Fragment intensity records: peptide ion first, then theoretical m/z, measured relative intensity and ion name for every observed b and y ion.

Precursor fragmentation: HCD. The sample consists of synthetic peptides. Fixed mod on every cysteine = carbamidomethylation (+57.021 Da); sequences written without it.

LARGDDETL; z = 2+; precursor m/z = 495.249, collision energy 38
• 132.102 / 34 [y_1]
• 185.128 / 2 [b_2]
• 233.150 / 17 [y_2]
• 314.656 / 3 [b_6 2+]
• 341.230 / 6 [b_3]
• 513.278 / 15 [b_5]
• 628.305 / 100 [b_6]
• 757.348 / 53 [b_7]
• 858.395 / 9 [b_8]
• 876.406 / 2 [y_8]

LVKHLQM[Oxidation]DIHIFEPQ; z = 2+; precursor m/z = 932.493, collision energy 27
• 147.076 / 12 [y_1]
• 213.160 / 1 [b_2]
• 244.129 / 100 [y_2]
• 341.255 / 1 [b_3]
• 373.172 / 5 [y_3]
• 478.314 / 3 [b_4]
• 520.240 / 3 [y_4]
• 591.398 / 5 [b_5]
• 616.334 / 18 [b_10 2+]
• 633.324 / 2 [y_5]
• 672.876 / 14 [b_11 2+]
• 719.456 / 2 [b_6]
• 746.411 / 15 [b_12 2+]
• 762.369 / 7 [y_12 2+]
• 770.383 / 6 [y_6]
• 810.932 / 64 [b_13 2+]
• 826.417 / 6 [y_13 2+]
• 859.458 / 6 [b_14 2+]
• 866.492 / 2 [b_7]
• 883.467 / 4 [y_7]
• 981.519 / 8 [b_8]
• 998.494 / 1 [y_8]
• 1094.603 / 7 [b_9]
• 1145.530 / 1 [y_9]
• 1231.662 / 7 [b_10]
• 1273.588 / 3 [y_10]
• 1344.746 / 13 [b_11]
• 1386.672 / 3 [y_11]
• 1491.814 / 8 [b_12]
• 1523.731 / 3 [y_12]
• 1620.857 / 29 [b_13]

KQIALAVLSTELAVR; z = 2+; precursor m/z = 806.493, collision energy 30
• 175.119 / 14 [y_1]
• 257.161 / 21 [b_2]
• 274.187 / 4 [y_2]
• 345.224 / 5 [y_3]
• 370.245 / 37 [b_3]
• 441.282 / 31 [b_4]
• 458.309 / 9 [y_4]
• 554.366 / 42 [b_5]
• 587.351 / 5 [y_5]
• 625.403 / 29 [b_6]
• 688.399 / 14 [y_6]
• 724.472 / 29 [b_7]
• 742.446 / 3 [y_14 2+]
• 775.431 / 56 [y_7]
• 837.556 / 17 [b_8]
• 888.515 / 76 [y_8]
• 924.588 / 5 [b_9]
• 987.583 / 70 [y_9]
• 1058.620 / 100 [y_10]
• 1154.678 / 2 [b_11]
• 1171.704 / 53 [y_11]
• 1242.742 / 64 [y_12]
• 1355.826 / 44 [y_13]
• 1483.884 / 5 [y_14]

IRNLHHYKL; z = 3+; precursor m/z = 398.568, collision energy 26
• 132.102 / 22 [y_1]
• 260.197 / 7 [y_2]
• 270.192 / 2 [b_2]
• 280.663 / 29 [y_4 2+]
• 317.693 / 10 [b_5 2+]
• 349.193 / 5 [y_5 2+]
• 384.235 / 10 [b_3]
• 386.222 / 50 [b_6 2+]
• 423.260 / 9 [y_3]
• 462.756 / 1 [y_7 2+]
• 467.754 / 30 [b_7 2+]
• 497.319 / 21 [b_4]
• 531.801 / 30 [b_8 2+]
• 540.807 / 100 [y_8 2+]
• 560.319 / 20 [y_4]
• 634.378 / 57 [b_5]
• 697.378 / 2 [y_5]
• 771.437 / 13 [b_6]
• 934.501 / 3 [b_7]

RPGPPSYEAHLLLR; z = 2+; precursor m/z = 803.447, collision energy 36
• 175.119 / 100 [y_1]
• 254.161 / 12 [b_2]
• 288.203 / 11 [y_2]
• 546.765 / 58 [b_10 2+]
• 599.833 / 10 [y_10 2+]
• 603.307 / 43 [b_11 2+]
• 648.359 / 29 [y_11 2+]
• 659.849 / 12 [b_12 2+]
• 676.870 / 7 [y_12 2+]
• 722.467 / 26 [y_6]
• 755.383 / 8 [b_7]
• 884.426 / 21 [b_8]
• 955.463 / 47 [b_9]
• 1092.522 / 15 [b_10]
• 1101.605 / 10 [y_9]
• 1198.658 / 15 [y_10]
• 1295.711 / 14 [y_11]
• 1352.732 / 12 [y_12]
• 1431.774 / 17 [b_13]
• 1449.785 / 43 [y_13]

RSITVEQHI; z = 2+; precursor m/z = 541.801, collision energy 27
• 269.161 / 44 [y_2]
• 343.695 / 5 [b_6 2+]
• 357.224 / 2 [b_3]
• 397.219 / 8 [y_3]
• 407.725 / 2 [b_7 2+]
• 458.272 / 3 [b_4]
• 476.254 / 100 [b_8 2+]
• 526.262 / 5 [y_4]
• 557.341 / 14 [b_5]
• 625.330 / 1 [y_5]
• 686.383 / 35 [b_6]
• 726.378 / 1 [y_6]
• 814.442 / 97 [b_7]
• 926.494 / 2 [y_8]
• 951.501 / 4 [b_8]

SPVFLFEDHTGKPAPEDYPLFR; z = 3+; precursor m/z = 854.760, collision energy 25
• 185.092 / 29 [b_2]
• 284.160 / 43 [b_3]
• 431.229 / 43 [b_4]
• 518.759 / 43 [y_8 2+]
• 544.313 / 29 [b_5]
• 602.803 / 43 [y_10 2+]
• 679.841 / 43 [b_12 2+]
• 695.388 / 43 [y_5]
• 745.886 / 14 [y_13 2+]
• 763.886 / 43 [b_14 2+]
• 814.415 / 29 [y_14 2+]
• 871.928 / 14 [y_15 2+]
• 934.447 / 43 [b_17 2+]
• 935.451 / 14 [b_8]
• 936.450 / 29 [y_16 2+]
• 1009.984 / 100 [y_17 2+]
• 1036.510 / 57 [y_8]
• 1066.526 / 100 [y_18 2+]
• 1140.060 / 71 [y_19 2+]
• 1189.594 / 29 [y_20 2+]
• 1204.600 / 57 [y_10]
• 1358.674 / 29 [b_12]

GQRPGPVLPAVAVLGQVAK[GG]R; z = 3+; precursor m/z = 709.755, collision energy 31
• 175.119 / 16 [y_1]
• 403.238 / 9 [b_8 2+]
• 417.257 / 12 [y_2]
• 443.267 / 10 [y_7 2+]
• 451.764 / 9 [b_9 2+]
• 487.283 / 21 [b_10 2+]
• 488.294 / 18 [y_3]
• 536.817 / 31 [b_11 2+]
• 572.335 / 56 [b_12 2+]
• 587.362 / 12 [y_4]
• 621.870 / 16 [b_13 2+]
• 692.384 / 8 [b_7]
• 715.421 / 14 [y_5]
• 772.442 / 100 [y_6]
• 805.468 / 36 [b_8]
• 885.526 / 57 [y_7]
• 973.558 / 23 [b_10]
• 984.595 / 19 [y_8]
• 1072.626 / 9 [b_11]
• 1143.663 / 20 [b_12]
• 1242.732 / 10 [b_13]

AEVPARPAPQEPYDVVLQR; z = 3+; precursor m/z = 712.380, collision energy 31
• 175.119 / 6 [y_1]
• 201.087 / 63 [b_2]
• 300.155 / 7 [b_3]
• 303.178 / 3 [y_2]
• 416.262 / 6 [y_3]
• 495.274 / 15 [y_8 2+]
• 515.330 / 9 [y_4]
• 573.799 / 1 [b_11 2+]
• 614.398 / 15 [y_5]
• 624.346 / 2 [b_6]
• 672.351 / 3 [y_11 2+]
• 703.857 / 1 [b_13 2+]
• 729.425 / 15 [y_6]
• 792.436 / 5 [b_8]
• 869.965 / 3 [y_15 2+]
• 892.489 / 9 [y_7]
• 918.492 / 100 [y_16 2+]
• 968.026 / 16 [y_17 2+]
• 989.541 / 34 [y_8]
• 1017.548 / 4 [b_10]
• 1118.584 / 8 [y_9]
• 1146.590 / 10 [b_11]
• 1511.785 / 2 [y_13]

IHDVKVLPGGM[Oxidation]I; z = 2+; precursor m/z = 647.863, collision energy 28
• 132.102 / 2 [y_1]
• 251.150 / 53 [b_2]
• 279.137 / 7 [y_2]
• 336.159 / 3 [y_3]
• 366.177 / 19 [b_3]
• 393.180 / 3 [y_4]
• 465.246 / 12 [b_4]
• 490.233 / 100 [y_5]
• 508.798 / 4 [b_10 2+]
• 582.316 / 29 [b_11 2+]
• 591.321 / 61 [y_11 2+]
• 593.341 / 7 [b_5]
• 603.317 / 17 [y_6]
• 692.409 / 25 [b_6]
• 702.385 / 2 [y_7]
• 805.493 / 50 [b_7]
• 830.480 / 7 [y_8]
• 902.546 / 3 [b_8]
• 929.549 / 10 [y_9]
• 959.567 / 3 [b_9]
• 1016.589 / 9 [b_10]
• 1044.576 / 44 [y_10]
• 1163.624 / 4 [b_11]
• 1181.635 / 2 [y_11]

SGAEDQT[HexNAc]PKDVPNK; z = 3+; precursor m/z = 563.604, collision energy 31
• 145.061 / 68 [b_2]
• 147.113 / 13 [y_1]
• 216.098 / 37 [b_3]
• 261.156 / 13 [y_2]
• 345.140 / 14 [b_4]
• 358.208 / 100 [y_3]
• 399.229 / 3 [y_7 2+]
• 457.277 / 43 [y_4]
• 460.167 / 13 [b_5]
• 572.304 / 11 [y_5]
• 588.226 / 6 [b_6]
• 615.322 / 1 [y_9 2+]
• 672.836 / 5 [y_10 2+]
• 714.828 / 9 [b_12 2+]
• 737.357 / 5 [y_11 2+]
• 772.876 / 3 [y_12 2+]
• 797.452 / 59 [y_7]
• 801.386 / 1 [y_13 2+]

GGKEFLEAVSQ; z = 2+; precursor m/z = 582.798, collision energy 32
• 147.076 / 59 [y_1]
• 234.108 / 100 [y_2]
• 243.145 / 4 [b_3]
• 333.177 / 4 [y_3]
• 372.188 / 10 [b_4]
• 381.195 / 2 [b_7 2+]
• 404.214 / 2 [y_4]
• 416.714 / 2 [b_8 2+]
• 519.256 / 11 [b_5]
• 533.257 / 1 [y_5]
• 632.340 / 15 [b_6]
• 646.341 / 1 [y_6]
• 761.383 / 15 [b_7]
• 832.420 / 30 [b_8]
• 931.488 / 24 [b_9]
• 1018.520 / 6 [b_10]

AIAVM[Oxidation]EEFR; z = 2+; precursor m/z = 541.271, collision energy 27
• 175.119 / 4 [y_1]
• 185.128 / 48 [b_2]
• 256.166 / 32 [b_3]
• 322.187 / 8 [y_2]
• 355.234 / 5 [b_4]
• 364.158 / 15 [y_5 2+]
• 413.692 / 17 [y_6 2+]
• 449.210 / 22 [y_7 2+]
• 451.230 / 5 [y_3]
• 502.269 / 1 [b_5]
• 505.752 / 6 [y_8 2+]
• 580.273 / 20 [y_4]
• 727.308 / 58 [y_5]
• 826.376 / 31 [y_6]
• 897.413 / 100 [y_7]